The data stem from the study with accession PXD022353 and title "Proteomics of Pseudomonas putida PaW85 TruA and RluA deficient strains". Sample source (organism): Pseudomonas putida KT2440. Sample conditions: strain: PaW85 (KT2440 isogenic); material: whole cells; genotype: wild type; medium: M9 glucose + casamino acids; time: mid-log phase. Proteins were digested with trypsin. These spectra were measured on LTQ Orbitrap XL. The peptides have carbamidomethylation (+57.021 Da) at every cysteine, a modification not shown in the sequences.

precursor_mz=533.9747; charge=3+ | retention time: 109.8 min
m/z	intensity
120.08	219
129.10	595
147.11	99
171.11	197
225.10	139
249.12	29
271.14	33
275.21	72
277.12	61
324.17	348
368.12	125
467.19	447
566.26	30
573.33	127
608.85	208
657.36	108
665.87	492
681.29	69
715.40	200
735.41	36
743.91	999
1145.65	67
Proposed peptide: IGVNAGSLEKDLQKK (prob. 99%)
Elemental formula: C69H122N20O23
Precursor mass error: +1.9 ppm
Share of listed intensity explained: 69%
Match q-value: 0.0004
From protein: 4-hydroxy-3-methylbut-2-en-1-yl diphosphate synthase (flavodoxin) (ispG, Q88PJ7)
Location: 134-148
Order not shown by the fragments: G6-Q13
Fragment annotation:
129.10  y1-18
147.11  y1
171.11  b2
271.14  internal-GVN
275.21  y2
573.33  y10^2
608.85  y11^2
657.36  y12-17^2
665.87  y12^2
715.40  y13^2
735.41  y14-17^2
743.91  y14^2
1145.65  y10